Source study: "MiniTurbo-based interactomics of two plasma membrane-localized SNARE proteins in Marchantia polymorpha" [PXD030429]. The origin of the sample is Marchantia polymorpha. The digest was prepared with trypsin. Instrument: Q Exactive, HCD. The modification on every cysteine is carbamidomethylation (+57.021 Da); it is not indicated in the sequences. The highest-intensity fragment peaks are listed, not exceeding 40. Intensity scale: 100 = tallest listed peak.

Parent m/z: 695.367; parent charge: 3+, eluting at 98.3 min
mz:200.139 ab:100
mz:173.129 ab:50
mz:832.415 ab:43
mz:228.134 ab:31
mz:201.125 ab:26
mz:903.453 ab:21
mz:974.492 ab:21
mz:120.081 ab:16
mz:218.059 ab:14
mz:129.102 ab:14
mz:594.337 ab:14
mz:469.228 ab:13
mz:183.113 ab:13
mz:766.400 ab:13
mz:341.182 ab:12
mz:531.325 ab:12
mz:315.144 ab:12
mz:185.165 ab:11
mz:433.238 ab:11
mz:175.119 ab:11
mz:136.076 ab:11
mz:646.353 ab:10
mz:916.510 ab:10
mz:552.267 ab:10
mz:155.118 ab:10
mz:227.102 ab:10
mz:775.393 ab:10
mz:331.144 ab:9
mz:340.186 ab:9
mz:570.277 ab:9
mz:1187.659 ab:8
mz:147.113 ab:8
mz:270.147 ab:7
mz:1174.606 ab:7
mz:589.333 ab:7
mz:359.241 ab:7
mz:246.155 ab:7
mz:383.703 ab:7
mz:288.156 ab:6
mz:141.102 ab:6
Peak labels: y1+ +R 175.12, y2+ +A 246.16, y3+ +I 359.24, y5+ +TA 531.33, y6+ +D 646.35, y7+ +E 775.39, y8+ +G 832.42, y9+ +A 903.45, y10+ +A 974.49, y12+ +TV 1174.61, b2+ +NI 228.13, a2+ 200.14, int(TV-CO) 173.13, int(TV-H2O) 183.11, int(TV) 201.13, int(PE) 227.10, int(IPE) 340.19, int(PELE) 469.23, int(PELET) 570.28
Candidate sequences:
#1 NIPELETITVAAGEDTAIAR, probability 99%
Chemical formula: C89H150N24O33
Calculated mass: 2083.0797 Da
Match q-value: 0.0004
Neutral mass: 2083.079 Da